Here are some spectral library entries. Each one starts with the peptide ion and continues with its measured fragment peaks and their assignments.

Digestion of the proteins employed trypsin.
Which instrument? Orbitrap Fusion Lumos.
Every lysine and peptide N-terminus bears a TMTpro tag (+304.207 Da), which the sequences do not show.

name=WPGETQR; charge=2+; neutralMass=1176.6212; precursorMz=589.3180
          mz          int          ion
--------------------------------------
     226.814           17
     226.830           16
     230.170            4
     233.181            7
     284.124            4 internal PGE
     303.177            5           y2
     305.214           14  cleaved tag
     385.172            5 internal PGET
     404.226           14           y3
     424.287            4
     434.259            8
     451.319           12
     452.283           14
     463.299           18           a1
     476.321            6
     491.294           38           b1
     513.228            6 internal PGETQ
     530.258            4
     561.345            7
     582.360            5
     597.318            5
     627.310            9
     645.368            4           b3
     653.290            7
     670.315           23       y6-NH3
     687.341           38           y6
     728.361            3
     745.425            6
     774.408           12           b4
     875.455            3           b5
     945.453            8
     972.460            4
     999.457           10
    1000.456           11
    1016.487          100
    1021.495           16
    1022.529           15
    1023.550           15
    1044.487            5
    1045.494            6
Estimated confidence: 95%

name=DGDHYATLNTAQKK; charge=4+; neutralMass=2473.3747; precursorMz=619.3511
          mz          int          ion
--------------------------------------
     110.071           31   immonium H
     136.075           17   immonium Y
     226.826           10
     230.170            7
     301.130            4  internal HY
     305.214            5  cleaved tag
     351.180           42
     356.172            5     b4-H2O²⁺
     365.177          100         b4²⁺
     420.241            9           b1
     432.712           14
     442.314            7         y2²⁺
     446.709           43         b5²⁺
     451.319           16           y1
     482.227           32         b6²⁺
     494.287            5
     506.343            9         y3²⁺
     523.746           44     b7-H2O²⁺
     532.751           12         b7²⁺
     541.862           21         y4²⁺
     592.289           76           b3
     592.380           14         y5²⁺
     615.098            4 parent-NH3⁴⁺
     640.895            4     y6-NH3²⁺
     646.315            4         b9²⁺
     649.407           31         y6²⁺
     705.948           14         y7²⁺
     729.348           33           b4
     756.473           16         y8²⁺
     763.396            8
     772.752            6
     791.992           13         y9²⁺
     792.493           14       y9²⁺+i
     851.929            4
     874.026            4
     892.414            4           b5
    1137.675            4
    1139.685            5
    1142.683            3
    1354.814            5
Estimated confidence: 99%

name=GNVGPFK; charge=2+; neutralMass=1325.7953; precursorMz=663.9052
          mz          int          ion
--------------------------------------
     226.818           26
     230.169           25
     233.179           11
     305.214           25  cleaved tag
     348.257           12
     362.235           18           b1
     376.251           39
     433.310            6       y1-H2O
     451.319           33           y1
     461.303           16
     476.277           19           b2
     538.353           10
     539.354           15
     547.352           12           a3
     548.334           17
     565.362           30
     575.348           22           b3
     632.365           12           b4
     634.428           10
     661.420           16
     695.440           17           y3
     752.457           32           y4
     760.486           11
     761.489           20
     788.511            6
     865.549           13
     949.604           10
     950.610           25
     951.611           29
    1021.649            7
    1022.631            9
    1094.683           10
    1096.694            7
    1097.684           13
    1164.716           29
    1165.715          100
    1167.703           40
    1168.704           49
    1170.731           43
    1171.728           93
Estimated confidence: 99%